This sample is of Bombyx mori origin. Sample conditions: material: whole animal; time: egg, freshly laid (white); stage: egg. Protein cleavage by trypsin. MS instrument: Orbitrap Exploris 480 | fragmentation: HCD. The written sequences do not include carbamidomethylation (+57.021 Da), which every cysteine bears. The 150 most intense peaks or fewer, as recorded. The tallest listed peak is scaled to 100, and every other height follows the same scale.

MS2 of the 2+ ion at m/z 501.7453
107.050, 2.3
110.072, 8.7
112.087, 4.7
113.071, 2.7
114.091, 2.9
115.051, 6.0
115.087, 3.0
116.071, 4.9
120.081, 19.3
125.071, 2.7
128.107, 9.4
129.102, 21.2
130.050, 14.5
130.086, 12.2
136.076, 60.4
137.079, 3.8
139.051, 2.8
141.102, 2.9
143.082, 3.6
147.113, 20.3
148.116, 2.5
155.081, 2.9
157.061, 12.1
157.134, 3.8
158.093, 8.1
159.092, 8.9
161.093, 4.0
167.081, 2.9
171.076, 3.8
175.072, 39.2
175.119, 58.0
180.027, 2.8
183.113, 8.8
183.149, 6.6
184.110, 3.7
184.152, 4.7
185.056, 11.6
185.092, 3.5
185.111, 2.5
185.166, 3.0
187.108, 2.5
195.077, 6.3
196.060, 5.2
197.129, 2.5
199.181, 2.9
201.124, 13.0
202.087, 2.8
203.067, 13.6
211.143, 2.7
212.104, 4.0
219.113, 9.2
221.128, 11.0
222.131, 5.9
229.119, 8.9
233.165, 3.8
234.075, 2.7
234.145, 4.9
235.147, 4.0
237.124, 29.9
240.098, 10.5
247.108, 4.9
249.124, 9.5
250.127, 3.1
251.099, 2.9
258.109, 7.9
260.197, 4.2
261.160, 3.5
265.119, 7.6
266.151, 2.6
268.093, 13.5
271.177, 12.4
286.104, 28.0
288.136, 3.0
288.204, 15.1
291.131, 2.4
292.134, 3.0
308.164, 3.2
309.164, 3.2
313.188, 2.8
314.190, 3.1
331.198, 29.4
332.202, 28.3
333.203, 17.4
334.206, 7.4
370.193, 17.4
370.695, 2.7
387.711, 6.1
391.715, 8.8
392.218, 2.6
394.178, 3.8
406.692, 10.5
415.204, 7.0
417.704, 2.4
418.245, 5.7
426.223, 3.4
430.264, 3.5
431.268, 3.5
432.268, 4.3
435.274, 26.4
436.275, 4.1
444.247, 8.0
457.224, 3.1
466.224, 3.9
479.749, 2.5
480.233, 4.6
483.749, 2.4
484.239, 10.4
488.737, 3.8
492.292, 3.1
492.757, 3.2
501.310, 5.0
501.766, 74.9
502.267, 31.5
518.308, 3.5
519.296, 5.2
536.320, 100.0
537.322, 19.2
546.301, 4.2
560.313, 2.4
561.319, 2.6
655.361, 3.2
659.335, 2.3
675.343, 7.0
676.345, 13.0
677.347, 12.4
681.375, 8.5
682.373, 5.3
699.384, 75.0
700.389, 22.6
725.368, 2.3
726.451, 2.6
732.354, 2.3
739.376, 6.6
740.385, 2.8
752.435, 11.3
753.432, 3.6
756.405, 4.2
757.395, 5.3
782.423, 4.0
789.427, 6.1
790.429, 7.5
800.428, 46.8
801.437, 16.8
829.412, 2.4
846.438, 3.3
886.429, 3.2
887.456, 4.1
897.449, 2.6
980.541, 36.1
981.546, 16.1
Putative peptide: DSTYTFLR (fairly high, 90%)
Modifications: none
Bonds covered: 7 of 7
Taxon: Bombyx mori
Order taken from the database: none
Peak identities:
175.119 → y1
288.204 → y2
435.274 → y3
536.320 → y4
699.384 → y5
800.428 → y6
887.456 → y7
203.067 → b2
158.093 → y1-NH3
271.177 → y2-NH3
418.245 → y3-NH3
518.308 → y4-H2O
519.296 → y4-NH3
681.375 → y5-H2O
782.423 → y6-H2O
391.715 → y6-H2O²⁺
185.056 → b2-H2O
286.104 → b3-H2O
175.072 → a2
221.128 → internal TF-CO
233.165 → internal FL-CO
237.124 → internal TY-CO
247.108 → internal TY-H2O
249.124 → internal TF
261.160 → internal FL
265.119 → internal TY
112.087 → immonium R-NH3
120.081 → immonium F
136.076 → immonium Y
137.079 → immonium Y M+1
250.127 → internal TF M+1
392.218 → y6-H2O²⁺ M+1
436.275 → y3 M+1
537.322 → y4 M+1
682.373 → y5-H2O M+1
700.389 → y5 M+1
801.437 → y6 M+1